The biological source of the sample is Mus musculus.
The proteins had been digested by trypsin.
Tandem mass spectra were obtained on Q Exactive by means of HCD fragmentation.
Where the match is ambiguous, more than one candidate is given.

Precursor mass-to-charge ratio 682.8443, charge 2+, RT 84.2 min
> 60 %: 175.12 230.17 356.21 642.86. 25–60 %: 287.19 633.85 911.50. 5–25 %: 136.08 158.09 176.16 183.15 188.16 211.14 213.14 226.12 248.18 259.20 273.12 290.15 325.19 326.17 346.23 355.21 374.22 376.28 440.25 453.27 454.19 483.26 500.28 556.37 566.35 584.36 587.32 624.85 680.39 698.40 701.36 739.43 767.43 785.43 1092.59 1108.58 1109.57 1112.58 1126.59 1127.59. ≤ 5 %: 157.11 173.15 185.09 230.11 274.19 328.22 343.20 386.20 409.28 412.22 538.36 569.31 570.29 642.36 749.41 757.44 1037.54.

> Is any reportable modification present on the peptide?
Yes, it bears a TMT 6/10/11-plex tag on the N-terminus and phosphorylation on S2.

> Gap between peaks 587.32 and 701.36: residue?
Taking the difference yields 114.04, in agreement with asparagine (N), residue mass 114.04.

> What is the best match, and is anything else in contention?
(tmt)-GS(ph)PLNSPLDR
Match confidence: 99%
Alternatives: -

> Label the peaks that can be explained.
175.12 (y1) | 290.15 (y2) | 500.28 (y4) | 587.32 (y5) | 701.36 (y6) | 911.50 (y8) | 287.19 (b1) | 454.19 (b2) | 157.11 (y1-H2O) | 158.09 (y1-NH3) | 273.12 (y2-NH3) | 386.20 (y3-NH3) | 483.26 (y4-NH3) | 569.31 (y5-H2O) | 570.29 (y5-NH3) | 356.21 (b2-H3PO4) | 453.27 (b3-H3PO4) | 566.35 (b4-H3PO4) | 680.39 (b5-H3PO4) | 767.43 (b6-H3PO4) | 1092.59 (b9-H3PO4) | 259.20 (a1) | 633.85 (precursor-H3PO4++) | 183.15 (internal PL-CO) | 185.09 (internal SP) | 211.14 (internal PL) | 325.19 (internal PLN) | 326.17 (internal PLD) | 412.22 (internal PLNS) | 230.17 (whole tag)

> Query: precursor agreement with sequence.
Referenced to the computed m/z of 682.8423, the error is +3.0 ppm.

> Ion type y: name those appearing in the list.
y1, y2, y4, y5, y6 and y8.